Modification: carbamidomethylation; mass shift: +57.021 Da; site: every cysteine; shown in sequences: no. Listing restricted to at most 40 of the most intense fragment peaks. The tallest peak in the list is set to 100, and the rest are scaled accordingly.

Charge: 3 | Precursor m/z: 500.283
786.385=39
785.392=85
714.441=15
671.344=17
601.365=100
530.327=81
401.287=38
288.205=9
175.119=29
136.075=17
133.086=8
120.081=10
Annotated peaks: 175.119 -> y_1 +R, 288.205 -> y_2 +I, 401.287 -> y_3 +L, 530.327 -> y_4 +E, 601.365 -> y_5 +A, 714.441 -> y_6 +L, 671.344 -> b_6, 785.392 -> b_7 +N
Candidate sequences:
#1 ERLNTGNLAELIR, 0.99
Formula: C63H111N21O21; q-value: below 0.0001; Taxon: Amycolatopsis mediterranei; Stretches of unproven order: E1-G6

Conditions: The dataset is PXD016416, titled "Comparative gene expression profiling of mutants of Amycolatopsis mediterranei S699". Organism: Amycolatopsis mediterranei S699. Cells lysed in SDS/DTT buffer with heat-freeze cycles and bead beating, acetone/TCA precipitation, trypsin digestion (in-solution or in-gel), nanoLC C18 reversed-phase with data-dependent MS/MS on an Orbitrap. Digested with trypsin. Acquired on Q Exactive.